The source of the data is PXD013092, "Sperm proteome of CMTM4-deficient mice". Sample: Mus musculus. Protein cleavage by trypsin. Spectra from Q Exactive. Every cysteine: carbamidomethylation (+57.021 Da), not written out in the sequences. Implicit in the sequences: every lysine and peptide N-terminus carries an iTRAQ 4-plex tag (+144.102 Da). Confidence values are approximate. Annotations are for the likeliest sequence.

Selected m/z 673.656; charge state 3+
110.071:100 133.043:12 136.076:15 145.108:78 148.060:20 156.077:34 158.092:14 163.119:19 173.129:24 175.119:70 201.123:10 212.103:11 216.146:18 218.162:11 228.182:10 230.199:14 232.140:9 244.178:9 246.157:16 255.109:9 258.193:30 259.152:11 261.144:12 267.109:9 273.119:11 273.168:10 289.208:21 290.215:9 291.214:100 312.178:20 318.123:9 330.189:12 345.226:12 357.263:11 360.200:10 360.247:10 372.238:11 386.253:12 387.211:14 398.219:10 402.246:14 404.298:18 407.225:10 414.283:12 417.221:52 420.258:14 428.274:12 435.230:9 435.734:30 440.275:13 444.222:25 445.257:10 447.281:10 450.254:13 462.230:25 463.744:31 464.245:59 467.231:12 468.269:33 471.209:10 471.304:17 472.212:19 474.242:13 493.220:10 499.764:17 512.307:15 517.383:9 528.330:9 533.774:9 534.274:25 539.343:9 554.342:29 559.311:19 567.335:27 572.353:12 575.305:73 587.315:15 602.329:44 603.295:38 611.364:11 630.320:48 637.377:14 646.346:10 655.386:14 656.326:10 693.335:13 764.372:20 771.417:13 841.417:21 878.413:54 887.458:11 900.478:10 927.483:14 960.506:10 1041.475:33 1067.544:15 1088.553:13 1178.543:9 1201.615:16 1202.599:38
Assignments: y1 at 175.119, y4 at 493.220, y6 at 693.335, y7 at 764.372, y8 at 878.413, y9 at 1041.475, y10 at 1178.543, b1 at 232.140, b3 at 462.230, b5 at 630.320, b7 at 841.417, y1-NH3 at 158.092, y2-NH3 at 318.123, b3-H2O at 444.222, a5 at 602.329, NAS-H2O internal at 255.109, NAS internal at 273.119, imm. H at 110.071, imm. C(cam) at 133.043, imm. Y at 136.076, intact tag at 145.108
Proposed peptides:
- SETPAPNHYNASIASCR	confident
Protein: O(6)-methylguanine-induced apoptosis 2 (Stpg1, Q9D2F5); Residues: 151-167; Precursor neutral mass: 2017.946 Da; Order not shown by the fragments: E2-T3, P4-A5, P6-N7, S12-I13, A14-C16